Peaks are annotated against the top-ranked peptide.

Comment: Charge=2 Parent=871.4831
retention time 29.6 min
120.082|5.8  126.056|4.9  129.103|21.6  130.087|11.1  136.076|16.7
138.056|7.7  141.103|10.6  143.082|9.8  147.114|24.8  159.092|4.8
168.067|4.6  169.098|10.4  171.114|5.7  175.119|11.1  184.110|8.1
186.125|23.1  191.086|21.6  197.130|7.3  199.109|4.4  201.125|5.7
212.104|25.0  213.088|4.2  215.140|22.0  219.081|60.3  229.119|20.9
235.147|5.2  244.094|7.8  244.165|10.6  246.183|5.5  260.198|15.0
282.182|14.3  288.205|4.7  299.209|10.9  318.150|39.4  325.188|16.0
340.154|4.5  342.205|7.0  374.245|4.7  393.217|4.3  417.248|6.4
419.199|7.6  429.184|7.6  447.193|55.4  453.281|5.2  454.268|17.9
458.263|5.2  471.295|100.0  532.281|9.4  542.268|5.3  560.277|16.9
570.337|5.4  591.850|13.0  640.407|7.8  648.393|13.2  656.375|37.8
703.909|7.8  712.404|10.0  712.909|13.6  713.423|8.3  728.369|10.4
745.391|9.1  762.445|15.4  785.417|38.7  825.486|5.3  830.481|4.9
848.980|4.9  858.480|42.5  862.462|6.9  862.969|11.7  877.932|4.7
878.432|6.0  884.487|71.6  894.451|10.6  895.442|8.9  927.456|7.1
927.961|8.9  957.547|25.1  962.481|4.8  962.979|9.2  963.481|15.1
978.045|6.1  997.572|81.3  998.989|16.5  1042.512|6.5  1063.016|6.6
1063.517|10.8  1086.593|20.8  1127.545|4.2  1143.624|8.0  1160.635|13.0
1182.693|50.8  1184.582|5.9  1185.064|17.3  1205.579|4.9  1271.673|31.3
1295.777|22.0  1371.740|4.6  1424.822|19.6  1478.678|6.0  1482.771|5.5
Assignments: [(147.114, "y1 +K"), (260.198, "y2 +L"), (374.245, "y3 +N"), (471.295, "y4 +P"), (656.375, "y6 +GQ"), (785.417, "y7 +E"), (393.217, "y7 2+"), (884.487, "y8 +V"), (997.572, "y9 +I"), (1182.693, "y10 +K(+57.02)"), (591.850, "y10 2+"), (1295.777, "y11 +L"), (648.393, "y11 2+"), (1424.822, "y12 +E"), (712.909, "y12 2+"), (762.445, "y13 2+ +V"), (219.081, "b2 +SM"), (318.150, "b3 +V"), (447.193, "b4 +E"), (560.277, "b5 +L"), (745.391, "b6 +K(+57.02)"), (858.480, "b7 +I"), (957.547, "b8 +V"), (1086.593, "b9 +E"), (1143.624, "b10 +G"), (1271.673, "b11 +Q"), (1482.771, "b13 +PN"), (129.103, "y1-H2O"), (130.087, "y1-NH3"), (453.281, "y4-H2O"), (454.268, "y4-NH3"), (703.909, "y12-H2O 2+"), (429.184, "b4-H2O"), (542.268, "b5-H2O"), (728.369, "b6-NH3"), (191.086, "a2"), (419.199, "a4"), (532.281, "a5"), (830.481, "a7"), (862.969, "precursor-NH3 2+"), (184.110, "int(PN-CO)"), (201.125, "int(VE-CO)"), (212.104, "int(PN)"), (229.119, "int(VE)"), (299.209, "int(LK(+57.02))"), (325.188, "int(PNL)"), (342.205, "int(VEL)")]
Proposed sequence: SMVELK(+57.02)IVEGQPNLK (0.90)
PTMs: carbamidomethylation on K6
Elemental formula: C76H132N20O24S
Theoretical neutral mass: 1740.9444 Da
Precursor error: +4.2 ppm
Backbone bonds with an ion: 13 of 14
Protein: Polymeric immunoglobulin receptor (PIGR, A0A9L0T780)
Residues: 553-567
Stretches of unproven order: S1-M2

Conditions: The sample analysed here came from Equus caballus. Experimental condition: material: airway mucus from bronchoalveolar lavage fluid; extract: Alcian Blue precipitated mucus pellet, FASP tryptic digest. The digest was prepared with trypsin. The fragmentation method was HCD, and the measurements were made on Q Exactive HF.